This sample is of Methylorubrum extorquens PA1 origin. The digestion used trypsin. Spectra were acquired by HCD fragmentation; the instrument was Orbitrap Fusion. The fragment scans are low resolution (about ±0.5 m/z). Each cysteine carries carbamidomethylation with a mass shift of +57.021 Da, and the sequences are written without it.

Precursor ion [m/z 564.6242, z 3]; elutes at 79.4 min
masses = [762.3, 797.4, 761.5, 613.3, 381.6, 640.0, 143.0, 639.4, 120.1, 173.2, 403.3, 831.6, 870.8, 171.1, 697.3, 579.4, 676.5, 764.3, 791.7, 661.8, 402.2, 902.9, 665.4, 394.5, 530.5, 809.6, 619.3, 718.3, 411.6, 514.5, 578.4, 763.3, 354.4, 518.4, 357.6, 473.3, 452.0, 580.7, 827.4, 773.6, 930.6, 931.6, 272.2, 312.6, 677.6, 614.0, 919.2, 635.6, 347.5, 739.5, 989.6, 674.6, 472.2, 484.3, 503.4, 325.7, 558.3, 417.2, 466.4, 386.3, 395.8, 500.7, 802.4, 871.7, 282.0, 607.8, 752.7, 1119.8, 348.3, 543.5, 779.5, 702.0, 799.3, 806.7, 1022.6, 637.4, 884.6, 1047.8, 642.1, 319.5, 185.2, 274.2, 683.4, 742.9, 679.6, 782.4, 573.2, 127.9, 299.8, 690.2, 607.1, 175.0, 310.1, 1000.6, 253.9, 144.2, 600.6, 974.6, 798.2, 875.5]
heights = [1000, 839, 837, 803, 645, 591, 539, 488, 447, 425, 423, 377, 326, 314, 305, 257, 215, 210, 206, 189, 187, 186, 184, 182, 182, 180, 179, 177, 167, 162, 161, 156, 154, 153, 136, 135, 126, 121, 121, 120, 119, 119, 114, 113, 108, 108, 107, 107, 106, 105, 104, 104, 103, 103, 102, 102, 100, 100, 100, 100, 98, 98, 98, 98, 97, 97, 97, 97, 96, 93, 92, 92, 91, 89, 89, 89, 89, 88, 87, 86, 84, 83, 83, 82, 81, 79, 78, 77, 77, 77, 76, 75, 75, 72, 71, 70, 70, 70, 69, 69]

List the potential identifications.
VAEDFRLVPFDMPR 99%

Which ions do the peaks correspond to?
175.0: y1
272.2: y2
403.3: y3
518.4: y4
665.4: y5
762.3: y6
974.6: y8
639.4: y10++
697.3: y11++
761.5: y12++
797.4: y13++
171.1: b2
718.3: b6
831.6: b7
930.6: b8
514.5: b9++
143.0: a2
120.1: Imm-F
763.3: y6 iso1

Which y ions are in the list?
y1, y2, y3, y4, y5, y6, y8, y10, y11, y12 and y13.

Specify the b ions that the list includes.
b2, b6, b7, b8 and b9.

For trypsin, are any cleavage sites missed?
1 missed, following R6.

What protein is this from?
Fdh4A (fdh4A, A9QH35), residues 712 to 725; number of other genes with the same peptide: 2.